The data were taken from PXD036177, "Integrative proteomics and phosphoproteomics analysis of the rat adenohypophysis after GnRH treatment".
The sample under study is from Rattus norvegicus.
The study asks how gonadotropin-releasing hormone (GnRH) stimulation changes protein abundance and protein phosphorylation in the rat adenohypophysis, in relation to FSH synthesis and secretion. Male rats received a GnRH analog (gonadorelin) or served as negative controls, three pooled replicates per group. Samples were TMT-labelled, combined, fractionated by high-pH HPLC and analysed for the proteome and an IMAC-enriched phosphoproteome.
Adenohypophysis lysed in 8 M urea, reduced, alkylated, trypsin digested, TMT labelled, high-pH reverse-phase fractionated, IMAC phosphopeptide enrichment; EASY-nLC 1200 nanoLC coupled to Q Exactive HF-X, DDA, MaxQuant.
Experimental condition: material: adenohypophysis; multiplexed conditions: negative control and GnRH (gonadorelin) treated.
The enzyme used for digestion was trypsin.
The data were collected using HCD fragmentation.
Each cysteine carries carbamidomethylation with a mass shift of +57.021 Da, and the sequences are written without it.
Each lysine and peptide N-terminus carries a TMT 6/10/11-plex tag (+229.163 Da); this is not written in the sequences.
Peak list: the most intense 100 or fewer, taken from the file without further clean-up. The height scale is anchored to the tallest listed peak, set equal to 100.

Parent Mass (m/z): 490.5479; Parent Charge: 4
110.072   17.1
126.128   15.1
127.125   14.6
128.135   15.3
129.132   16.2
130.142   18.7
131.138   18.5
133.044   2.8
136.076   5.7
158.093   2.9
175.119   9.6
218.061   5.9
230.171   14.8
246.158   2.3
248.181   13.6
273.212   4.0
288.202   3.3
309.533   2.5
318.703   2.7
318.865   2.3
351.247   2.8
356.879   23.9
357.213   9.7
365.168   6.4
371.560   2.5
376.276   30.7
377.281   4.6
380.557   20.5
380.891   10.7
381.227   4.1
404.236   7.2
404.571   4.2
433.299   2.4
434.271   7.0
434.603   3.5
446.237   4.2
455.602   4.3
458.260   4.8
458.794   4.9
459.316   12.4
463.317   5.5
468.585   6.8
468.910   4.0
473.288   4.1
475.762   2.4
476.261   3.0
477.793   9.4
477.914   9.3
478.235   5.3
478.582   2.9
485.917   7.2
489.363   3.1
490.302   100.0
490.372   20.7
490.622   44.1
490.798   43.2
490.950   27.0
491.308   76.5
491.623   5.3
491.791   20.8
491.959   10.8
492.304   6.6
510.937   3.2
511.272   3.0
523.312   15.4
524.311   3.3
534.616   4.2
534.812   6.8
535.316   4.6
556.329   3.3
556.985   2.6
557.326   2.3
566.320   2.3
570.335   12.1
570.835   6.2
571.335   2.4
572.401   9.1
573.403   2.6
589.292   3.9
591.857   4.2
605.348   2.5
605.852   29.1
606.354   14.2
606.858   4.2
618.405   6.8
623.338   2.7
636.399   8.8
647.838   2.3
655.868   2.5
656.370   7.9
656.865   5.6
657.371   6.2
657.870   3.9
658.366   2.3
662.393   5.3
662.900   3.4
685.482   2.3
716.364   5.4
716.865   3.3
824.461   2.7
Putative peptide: KETHNAAIIM[Oxidation]K
Confidence in the match: 0.99
Alternative assignments: none close
Mods: oxidation on M10 | Molecular formula: C78[13C]12H154N19[15N]3O23S | Precursor error: +1.7 ppm | Share of listed intensity explained: 41% | Bonds covered: 8 of 10 | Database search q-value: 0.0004 | Source protein: Glia maturation factor beta (Gmfb, Q63228) | Protein positions: 25-35 | Species: Rattus norvegicus | Precursor neutral mass: 1958.162 Da
Peaks accounted for:
Imm-H 110.072
reporter ion 126.128
reporter ion 127.125
reporter ion 128.135
reporter ion 129.132
reporter ion 130.142
reporter ion 131.138
tag ion 230.171
y(3)^2+ 318.703
b(4)^3+ 318.865
b(5)^3+ 356.879
b(5)^3+ iso1 357.213
y(1) 376.276
y(1) iso1 377.281
b(6)^3+ 380.557
b(6)^3+ iso1 380.891
b(6)^3+ iso2 381.227
b(7)^3+ 404.236
b(7)^3+ iso1 404.571
y(10)^3+ 458.260
y(2)-CH4SO 459.316
b(4)^2+ 477.793
y(2) 523.312
y(2) iso1 524.311
b(5)^2+ 534.812
b(5)^2+ iso1 535.316
b(6)^2+ 570.335
b(6)^2+ iso1 570.835
b(6)^2+ iso2 571.335
y(3)-CH4SO 572.401
y(3)-CH4SO iso1 573.403
b(7)^2+ 605.852
b(7)^2+ iso1 606.354
b(7)^2+ iso2 606.858
y(3) 636.399
b(8)^2+ 662.393
b(8)^2+ iso1 662.900
y(4)-CH4SO 685.482